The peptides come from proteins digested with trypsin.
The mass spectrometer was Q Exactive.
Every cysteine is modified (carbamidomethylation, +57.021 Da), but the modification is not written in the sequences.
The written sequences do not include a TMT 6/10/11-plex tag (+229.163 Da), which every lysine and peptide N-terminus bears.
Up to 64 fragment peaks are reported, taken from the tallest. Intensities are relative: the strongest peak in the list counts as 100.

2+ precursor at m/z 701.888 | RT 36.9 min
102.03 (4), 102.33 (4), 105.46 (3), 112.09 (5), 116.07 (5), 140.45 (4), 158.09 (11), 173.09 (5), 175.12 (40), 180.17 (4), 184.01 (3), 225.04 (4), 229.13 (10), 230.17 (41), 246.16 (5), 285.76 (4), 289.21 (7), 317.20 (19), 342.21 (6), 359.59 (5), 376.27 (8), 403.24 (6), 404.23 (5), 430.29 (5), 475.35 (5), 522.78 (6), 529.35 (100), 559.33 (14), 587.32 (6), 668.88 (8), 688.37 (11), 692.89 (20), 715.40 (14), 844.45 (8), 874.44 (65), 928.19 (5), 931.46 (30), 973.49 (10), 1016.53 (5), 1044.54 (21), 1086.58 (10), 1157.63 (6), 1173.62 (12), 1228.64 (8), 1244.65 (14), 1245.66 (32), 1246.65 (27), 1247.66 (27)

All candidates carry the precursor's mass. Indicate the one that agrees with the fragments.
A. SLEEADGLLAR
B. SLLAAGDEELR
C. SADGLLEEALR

The answer is A. Matched b and y ions by option: 16 for A, 6 for B and 5 for C.

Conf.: high, 99%
Peaks accounted for: 529.35 (y5), 874.44 (b6), 230.17 (cleaved tag), 175.12 (y1), 931.46 (b7), 1044.54 (b8), 692.89 (p-H2O++), 317.20 (b1), 559.33 (b3), 715.40 (y7), 688.37 (b4), 158.09 (y1-NH3), 973.49 (y9), 229.13 (y2-NH3), 1086.58 (y10), 844.45 (y8), 1228.64 (b10), 289.21 (a1), 342.21 (y3-NH3), 1157.63 (b9), 430.29 (b2), 112.09 (Imm-R-NH3), 246.16 (y2)